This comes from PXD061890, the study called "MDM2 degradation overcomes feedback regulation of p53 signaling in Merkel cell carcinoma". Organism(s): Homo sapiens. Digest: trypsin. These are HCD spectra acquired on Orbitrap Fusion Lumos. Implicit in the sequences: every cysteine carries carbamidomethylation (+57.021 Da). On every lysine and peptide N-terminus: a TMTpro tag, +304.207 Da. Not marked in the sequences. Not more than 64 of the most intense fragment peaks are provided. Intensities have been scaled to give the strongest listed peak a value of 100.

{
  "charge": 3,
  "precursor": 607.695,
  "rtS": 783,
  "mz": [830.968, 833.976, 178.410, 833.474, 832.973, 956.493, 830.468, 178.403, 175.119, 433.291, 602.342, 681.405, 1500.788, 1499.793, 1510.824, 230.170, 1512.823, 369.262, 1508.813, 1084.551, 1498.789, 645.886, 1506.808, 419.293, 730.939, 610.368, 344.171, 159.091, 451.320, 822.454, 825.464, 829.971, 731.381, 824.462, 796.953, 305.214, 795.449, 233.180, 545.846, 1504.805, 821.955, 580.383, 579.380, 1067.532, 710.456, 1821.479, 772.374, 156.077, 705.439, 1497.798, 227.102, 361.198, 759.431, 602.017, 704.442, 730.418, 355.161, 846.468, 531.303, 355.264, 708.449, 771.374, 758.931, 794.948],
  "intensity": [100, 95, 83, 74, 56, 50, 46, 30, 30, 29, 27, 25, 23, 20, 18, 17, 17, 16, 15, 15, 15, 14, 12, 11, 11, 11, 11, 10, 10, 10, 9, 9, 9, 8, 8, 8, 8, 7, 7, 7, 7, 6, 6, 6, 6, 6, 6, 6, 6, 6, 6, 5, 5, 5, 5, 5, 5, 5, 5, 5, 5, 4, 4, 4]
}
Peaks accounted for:
| m/z | ion |
|---|---|
| 175.119 | y1 +R |
| 361.198 | y2 +W |
| 531.303 | y4 +AV |
| 602.342 | y5 +A |
| 731.381 | y6 +E |
| 956.493 | y8 +PQ |
| 1084.551 | y9 +Q |
| 369.262 | b1^2+ +K |
| 433.291 | b2^2+ +Q |
| 545.846 | b4^2+ +PQ |
| 610.368 | b5^2+ +E |
| 645.886 | b6^2+ +A |
| 681.405 | b7^2+ +A |
| 730.939 | b8^2+ +V |
| 344.171 | y2-NH3 |
| 1067.532 | y9-NH3 |
| 602.017 | precursor-NH3^3+ |
| 355.161 | internal PQE |
| 159.091 | Imm-W |
| 305.214 | intact tag |
Putative peptide: KQPQEAAVWR
Conf.: 99%
Mods: only the fixed ones | Molecular formula: C70[13C]14H135N19[15N]4O21 | Calculated mass: 1820.0554 Da | Bond coverage: 8 of 9 | Source protein: Prenylcysteine oxidase 1-like (PCYOX1L, Q8NBM8) | Protein positions: 386-395 | Species: Homo sapiens | Measured neutral mass: 1820.063 Da | Order taken from the database: P3-Q4